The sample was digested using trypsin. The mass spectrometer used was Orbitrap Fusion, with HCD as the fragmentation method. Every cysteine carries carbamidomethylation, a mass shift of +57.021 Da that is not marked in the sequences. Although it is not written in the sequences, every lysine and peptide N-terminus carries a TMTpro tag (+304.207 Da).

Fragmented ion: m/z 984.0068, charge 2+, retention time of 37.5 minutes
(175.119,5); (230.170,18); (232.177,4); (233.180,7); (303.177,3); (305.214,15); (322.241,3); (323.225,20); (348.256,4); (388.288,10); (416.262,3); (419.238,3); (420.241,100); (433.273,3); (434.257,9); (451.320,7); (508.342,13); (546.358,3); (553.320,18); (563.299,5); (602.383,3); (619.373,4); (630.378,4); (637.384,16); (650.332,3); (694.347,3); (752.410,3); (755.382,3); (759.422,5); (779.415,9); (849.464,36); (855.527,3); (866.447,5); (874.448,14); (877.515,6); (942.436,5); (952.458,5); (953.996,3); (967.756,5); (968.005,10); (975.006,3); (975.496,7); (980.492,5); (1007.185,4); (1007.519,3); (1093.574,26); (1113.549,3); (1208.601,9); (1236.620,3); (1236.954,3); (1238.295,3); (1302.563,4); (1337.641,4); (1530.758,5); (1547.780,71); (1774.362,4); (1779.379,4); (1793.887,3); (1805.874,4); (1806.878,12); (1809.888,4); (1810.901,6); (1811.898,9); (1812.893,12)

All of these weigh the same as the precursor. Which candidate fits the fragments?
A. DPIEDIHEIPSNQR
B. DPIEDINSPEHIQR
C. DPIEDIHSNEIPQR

Choose B, DPIEDINSPEHIQR. Number of matched b and y ions: 11 for A, 15 for B and 11 for C.

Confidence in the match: 99%
Identified fragments:
175.12  y1+
303.18  y2+
416.26  y3+
553.32  y4+
779.42  y6+
866.45  y7+
980.49  y8+
1093.57  y9+
1208.60  y10+
1337.64  y11+
1547.78  y13+
420.24  b1+
630.38  b3+
759.42  b4+
874.45  b5+
1530.76  y13-NH3+
602.38  a3+
975.01  precursor-H2O++
975.50  precursor-NH3++
305.21  cleaved tag